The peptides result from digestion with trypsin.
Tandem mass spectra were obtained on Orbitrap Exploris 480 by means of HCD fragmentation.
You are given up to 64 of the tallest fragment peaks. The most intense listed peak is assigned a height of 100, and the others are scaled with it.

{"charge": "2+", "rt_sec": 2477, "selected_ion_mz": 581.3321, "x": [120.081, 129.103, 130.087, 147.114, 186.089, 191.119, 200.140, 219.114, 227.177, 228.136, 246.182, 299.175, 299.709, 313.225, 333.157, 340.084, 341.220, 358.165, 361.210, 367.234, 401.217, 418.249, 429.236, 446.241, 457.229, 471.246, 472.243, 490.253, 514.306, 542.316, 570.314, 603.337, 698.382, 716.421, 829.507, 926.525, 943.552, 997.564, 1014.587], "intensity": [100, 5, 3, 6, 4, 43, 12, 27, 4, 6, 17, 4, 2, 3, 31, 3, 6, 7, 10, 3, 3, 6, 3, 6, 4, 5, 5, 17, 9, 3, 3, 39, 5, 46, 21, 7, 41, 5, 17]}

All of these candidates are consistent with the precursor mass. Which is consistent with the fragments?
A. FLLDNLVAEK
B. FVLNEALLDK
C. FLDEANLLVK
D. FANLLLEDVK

The answer is D.

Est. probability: 99%
Fragment assignments: 120.081 F immonium; 129.103 y1-18; 130.087 y1-17; 147.114 y1; 186.089 int. AN; 191.119 a2; 200.140 int. NL-28; 219.114 b2; 227.177 int. LL; 228.136 int. NL; 246.182 y2; 299.175 int. ANL; 333.157 b3; 341.220 int. NLL; 358.165 int. LED; 361.210 y3; 418.249 a4; 446.241 b4; 457.229 int. LEDV; 471.246 int. LLED; 472.243 y4-18; 490.253 y4; 603.337 y5; 716.421 y6; 829.507 y7; 926.525 y8-17; 943.552 y8; 997.564 y9-17; 1014.587 y9